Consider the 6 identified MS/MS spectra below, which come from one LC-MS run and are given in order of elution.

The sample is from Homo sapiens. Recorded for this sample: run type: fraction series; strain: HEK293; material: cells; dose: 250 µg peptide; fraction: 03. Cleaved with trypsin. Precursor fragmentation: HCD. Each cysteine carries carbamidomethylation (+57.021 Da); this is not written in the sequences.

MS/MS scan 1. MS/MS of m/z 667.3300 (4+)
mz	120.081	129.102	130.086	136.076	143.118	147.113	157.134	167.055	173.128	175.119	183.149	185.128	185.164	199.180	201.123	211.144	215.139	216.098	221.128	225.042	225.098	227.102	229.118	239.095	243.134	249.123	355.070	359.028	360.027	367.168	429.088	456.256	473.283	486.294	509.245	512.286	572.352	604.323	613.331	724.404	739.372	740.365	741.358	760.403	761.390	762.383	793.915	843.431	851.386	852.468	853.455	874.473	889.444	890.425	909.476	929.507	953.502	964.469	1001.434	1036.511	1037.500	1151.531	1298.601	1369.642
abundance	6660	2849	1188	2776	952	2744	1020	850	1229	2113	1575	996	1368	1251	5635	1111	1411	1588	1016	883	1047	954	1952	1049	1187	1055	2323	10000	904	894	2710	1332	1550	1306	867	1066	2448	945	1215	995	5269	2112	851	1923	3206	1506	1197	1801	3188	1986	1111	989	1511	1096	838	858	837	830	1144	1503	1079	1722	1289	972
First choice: DLARPGEITQSQAFDFEFTHVEK selected as M+1 0.90
Chemical formula: C119H177N31O39
Peak annotations:
- imm F, 120.081
- y(1)-H2O, 129.102
- y(1)-NH3, 130.086
- y(1), 147.113
- a(2), 201.123
- b(2), 229.118
- b(4), 456.256
- y(4), 512.286
- y(5), 613.331
- b(7), 739.372
- y(6), 760.403
- b(8), 852.468
- y(7), 889.444
- b(9), 953.502
- y(8), 1036.511
- y(9), 1151.531
- y(10), 1298.601
- y(11), 1369.642

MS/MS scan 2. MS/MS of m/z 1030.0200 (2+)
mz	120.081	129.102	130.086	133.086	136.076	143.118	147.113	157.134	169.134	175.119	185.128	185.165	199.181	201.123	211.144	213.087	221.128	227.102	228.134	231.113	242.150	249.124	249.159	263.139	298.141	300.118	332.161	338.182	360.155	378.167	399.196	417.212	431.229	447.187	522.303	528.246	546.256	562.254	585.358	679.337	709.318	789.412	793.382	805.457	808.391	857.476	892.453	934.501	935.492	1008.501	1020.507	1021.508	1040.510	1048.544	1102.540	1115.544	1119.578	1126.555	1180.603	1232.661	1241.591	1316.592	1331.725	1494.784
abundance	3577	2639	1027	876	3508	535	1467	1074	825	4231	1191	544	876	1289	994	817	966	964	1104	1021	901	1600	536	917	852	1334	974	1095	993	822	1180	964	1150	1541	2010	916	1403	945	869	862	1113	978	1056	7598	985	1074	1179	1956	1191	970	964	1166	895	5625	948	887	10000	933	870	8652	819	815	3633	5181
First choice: FTESVYVLANEPSVALYR selected as M+1 0.90
Chemical formula: C95H144N22O29
Peak annotations:
- imm F, 120.081
- imm Y, 136.076
- int LA-CO, 157.134
- y(1), 175.119
- int LA, 185.128
- a(2), 221.128
- int EP, 227.102
- b(2)-H2O, 231.113
- b(2), 249.124
- int VY, 263.139
- y(2), 338.182
- b(3)-H2O, 360.155
- b(3), 378.167
- b(4)-H2O, 447.187
- y(4), 522.303
- b(5)-H2O, 546.256
- b(6)-H2O, 709.318
- y(7), 805.457
- b(7)-H2O, 808.391
- y(8), 934.501
- y(9), 1048.544
- y(10)-NH3, 1102.540
- y(10), 1119.578
- y(11), 1232.661
- y(12), 1331.725
- y(13), 1494.784

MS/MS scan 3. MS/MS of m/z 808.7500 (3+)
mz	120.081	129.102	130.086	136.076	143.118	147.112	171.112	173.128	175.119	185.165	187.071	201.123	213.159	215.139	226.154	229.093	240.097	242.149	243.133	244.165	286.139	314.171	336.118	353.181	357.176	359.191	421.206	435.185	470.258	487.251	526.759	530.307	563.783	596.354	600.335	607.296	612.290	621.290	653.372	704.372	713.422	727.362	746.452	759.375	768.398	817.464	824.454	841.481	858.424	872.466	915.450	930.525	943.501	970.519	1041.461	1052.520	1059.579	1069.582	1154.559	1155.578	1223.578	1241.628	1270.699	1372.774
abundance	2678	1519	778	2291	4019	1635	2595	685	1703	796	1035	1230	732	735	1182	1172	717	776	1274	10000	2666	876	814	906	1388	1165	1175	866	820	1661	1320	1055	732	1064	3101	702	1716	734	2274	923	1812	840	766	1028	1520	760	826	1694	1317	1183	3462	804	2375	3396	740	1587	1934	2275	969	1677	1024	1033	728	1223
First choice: IGDYVQQHGGVSLVEQLLQDPK selected as M+1 0.90
Chemical formula: C107H171N29O35
Peak annotations:
- y(1)-H2O, 129.102
- y(1)-NH3, 130.086
- imm Y, 136.076
- a(2), 143.118
- y(1), 147.112
- b(2), 171.112
- int SL-CO, 173.128
- int LV-CO, 185.165
- int SL, 201.123
- int LV, 213.159
- y(2)-H2O, 226.154
- int QL, 242.149
- y(2), 244.165
- b(3), 286.139
- int GDY, 336.118
- int VEQ, 357.176
- y(3), 359.191
- int GDYV, 435.185
- int LVEQ, 470.258
- y(4), 487.251
- y(5), 600.335
- b(12)-H2O^2+, 612.290
- b(12)^2+, 621.290
- y(6), 713.422
- b(14)^2+, 727.362
- y(7)-NH3, 824.454
- y(7), 841.481
- y(8), 970.519
- y(9), 1069.582
- b(11), 1154.559
- y(21)^2+, 1155.578
- b(12)-H2O, 1223.578

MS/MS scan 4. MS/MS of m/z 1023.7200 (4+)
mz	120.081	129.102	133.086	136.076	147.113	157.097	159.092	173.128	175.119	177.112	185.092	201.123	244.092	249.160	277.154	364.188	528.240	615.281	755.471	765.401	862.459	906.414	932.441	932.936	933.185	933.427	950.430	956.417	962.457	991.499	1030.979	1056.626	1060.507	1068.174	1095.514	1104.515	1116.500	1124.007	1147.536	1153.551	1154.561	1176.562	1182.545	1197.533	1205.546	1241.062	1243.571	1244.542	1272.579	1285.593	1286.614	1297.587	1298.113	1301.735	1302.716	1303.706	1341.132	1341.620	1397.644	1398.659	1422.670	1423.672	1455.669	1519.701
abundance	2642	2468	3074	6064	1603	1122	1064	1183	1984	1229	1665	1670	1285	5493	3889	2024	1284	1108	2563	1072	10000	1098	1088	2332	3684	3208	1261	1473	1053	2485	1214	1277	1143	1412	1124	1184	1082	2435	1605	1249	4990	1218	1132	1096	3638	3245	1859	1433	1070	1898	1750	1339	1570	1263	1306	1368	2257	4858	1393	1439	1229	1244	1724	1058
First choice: LYSPSSQQYQDISIAYGEHLMQEHMYEPAGLMFAR selected as M+1 0.85; else another sequence or form 0.15
Chemical formula: C182H268N46O56S3
Peak annotations:
- imm F, 120.081
- imm Y, 136.076
- int SP-CO, 157.097
- int IS-CO, 173.128
- y(1), 175.119
- int SP, 185.092
- int IS, 201.123
- int QD, 244.092
- a(2), 249.160
- b(2), 277.154
- b(3), 364.188
- int PSSQQ, 528.240
- y(7), 765.401
- y(8), 862.459
- y(16)^2+, 962.457
- y(9), 991.499
- y(17)^2+, 1030.979
- y(18)^2+, 1095.514
- y(19)^2+, 1124.007
- y(10), 1154.561
- b(10), 1182.545
- b(21)-H2O^2+, 1197.533
- y(20)^2+, 1205.546
- y(21)^2+, 1241.062
- y(11), 1285.593
- b(11), 1297.587
- y(23)^2+, 1341.132
- y(24)^2+, 1397.644
- y(12), 1422.670
- y(12) iso1, 1423.672

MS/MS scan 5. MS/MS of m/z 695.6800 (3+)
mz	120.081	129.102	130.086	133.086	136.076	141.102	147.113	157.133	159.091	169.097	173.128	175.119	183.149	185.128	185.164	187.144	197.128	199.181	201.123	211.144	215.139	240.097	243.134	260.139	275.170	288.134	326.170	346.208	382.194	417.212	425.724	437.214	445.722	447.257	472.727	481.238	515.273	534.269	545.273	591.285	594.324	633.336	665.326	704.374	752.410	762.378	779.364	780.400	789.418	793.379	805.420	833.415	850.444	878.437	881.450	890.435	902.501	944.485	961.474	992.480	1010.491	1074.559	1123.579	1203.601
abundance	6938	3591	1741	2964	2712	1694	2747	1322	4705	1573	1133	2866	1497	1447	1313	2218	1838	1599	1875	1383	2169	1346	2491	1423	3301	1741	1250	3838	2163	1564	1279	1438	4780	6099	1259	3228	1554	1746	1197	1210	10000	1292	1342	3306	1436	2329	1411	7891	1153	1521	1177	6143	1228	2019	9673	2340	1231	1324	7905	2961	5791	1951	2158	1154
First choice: APIDHGLEQLETWFTAGAK selected as M+1 0.90
Chemical formula: C95H142N24O29
Peak annotations:
- imm F, 120.081
- y(1)-H2O, 129.102
- y(1)-NH3, 130.086
- a(2), 141.102
- y(1), 147.113
- imm W, 159.091
- b(2), 169.097
- int PI-CO, 183.149
- y(2)-NH3, 201.123
- int PI, 211.144
- int LE-CO, 215.139
- int LE, 243.134
- int TW-CO, 260.139
- y(3), 275.170
- int TW, 288.134
- int PID, 326.170
- y(4), 346.208
- y(7)-NH3^2+, 382.194
- b(8)^2+, 417.212
- int HGLE, 437.214
- y(5), 447.257
- b(9)-NH3^2+, 472.727
- b(9)^2+, 481.238
- b(5), 534.269
- b(6), 591.285
- y(6), 594.324
- int PIDHGL, 633.336
- b(7), 704.374
- y(7), 780.400
- a(8), 805.420
- b(8), 833.415
- y(8), 881.450
- b(9), 961.474
- y(9)-H2O, 992.480
- y(9), 1010.491
- b(10), 1074.559
- y(10), 1123.579
- b(11), 1203.601

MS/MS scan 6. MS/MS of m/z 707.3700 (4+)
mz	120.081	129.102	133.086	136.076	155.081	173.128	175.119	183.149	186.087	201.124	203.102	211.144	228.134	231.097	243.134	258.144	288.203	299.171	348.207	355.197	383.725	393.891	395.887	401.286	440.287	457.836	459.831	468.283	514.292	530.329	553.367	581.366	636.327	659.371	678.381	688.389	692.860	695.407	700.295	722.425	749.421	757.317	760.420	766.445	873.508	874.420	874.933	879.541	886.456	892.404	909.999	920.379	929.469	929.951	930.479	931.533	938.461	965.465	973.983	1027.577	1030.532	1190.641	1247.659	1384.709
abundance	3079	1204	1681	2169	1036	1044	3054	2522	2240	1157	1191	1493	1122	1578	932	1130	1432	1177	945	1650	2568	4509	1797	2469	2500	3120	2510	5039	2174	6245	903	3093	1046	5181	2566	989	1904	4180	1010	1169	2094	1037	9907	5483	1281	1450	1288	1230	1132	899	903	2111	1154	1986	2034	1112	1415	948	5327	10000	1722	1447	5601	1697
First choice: PLSGLLNALAQDTFHGYPGITEELLR selected as M+1 0.90
Chemical formula: C128H201N33O39
Peak annotations:
- imm F, 120.081
- imm Y, 136.076
- int PG, 155.081
- int LS-CO, 173.128
- y(1), 175.119
- a(2), 183.149
- int NA, 186.087
- int LS, 201.124
- int TE-CO, 203.102
- b(2), 211.144
- int LN, 228.134
- int TE, 231.097
- int EL, 243.134
- int LSG, 258.144
- y(2), 288.203
- int LNA, 299.171
- b(4), 355.197
- y(3), 401.286
- a(5), 440.287
- b(5), 468.283
- y(9)^2+, 514.292
- y(4), 530.329
- a(6), 553.367
- b(6), 581.366
- y(5), 659.371
- b(7)-NH3, 678.381
- y(12)^2+, 692.860
- b(7), 695.407
- b(8)-NH3, 749.421
- y(6), 760.420
- b(8), 766.445
- y(7), 873.508
- y(16)-NH3^2+, 929.951
- y(16)^2+, 938.461
- y(17)-NH3^2+, 965.465
- y(17)^2+, 973.983
- y(9), 1027.577
- y(18)^2+, 1030.532
- y(10), 1190.641
- y(11), 1247.659
- y(12), 1384.709